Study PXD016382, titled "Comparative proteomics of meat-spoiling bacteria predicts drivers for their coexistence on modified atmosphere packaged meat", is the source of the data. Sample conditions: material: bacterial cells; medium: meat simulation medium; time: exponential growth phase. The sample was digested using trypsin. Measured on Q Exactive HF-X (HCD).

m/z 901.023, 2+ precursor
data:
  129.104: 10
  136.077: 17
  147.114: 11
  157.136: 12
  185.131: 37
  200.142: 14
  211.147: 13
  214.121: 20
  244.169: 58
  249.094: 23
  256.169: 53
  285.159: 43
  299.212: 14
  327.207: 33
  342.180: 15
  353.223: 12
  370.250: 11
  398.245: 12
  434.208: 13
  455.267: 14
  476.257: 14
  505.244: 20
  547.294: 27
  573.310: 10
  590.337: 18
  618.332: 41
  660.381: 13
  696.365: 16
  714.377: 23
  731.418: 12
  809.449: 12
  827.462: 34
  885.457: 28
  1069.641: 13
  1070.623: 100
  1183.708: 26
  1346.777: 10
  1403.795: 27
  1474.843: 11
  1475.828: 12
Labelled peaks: 1070.623 (y10) | 244.169 (y2) | 256.169 (b3) | 285.159 (int(AAAA)) | 618.332 (b7) | 185.131 (b2) | 327.207 (b4) | 1403.795 (y13) | 1183.708 (y11) | 214.121 (int(AAA)) | 590.337 (a7) | 136.077 (imm. Y) | 299.212 (a4) | 455.267 (b6) | 211.147 (int(LP)) | 398.245 (b5) | 157.136 (a2) | 731.418 (b8) | 1474.843 (y14) | 370.250 (a5) | 147.114 (y1) | 129.104 (y1-18) | 1346.777 (y12)
Assignment: IAAAAGYLPLSESSLIPK, probability 99%
Modified residues: none
Chemical formula: C83H137N19O25
Intensity explained: 67%
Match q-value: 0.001
Order not shown by the fragments: I1-A2, P9-I16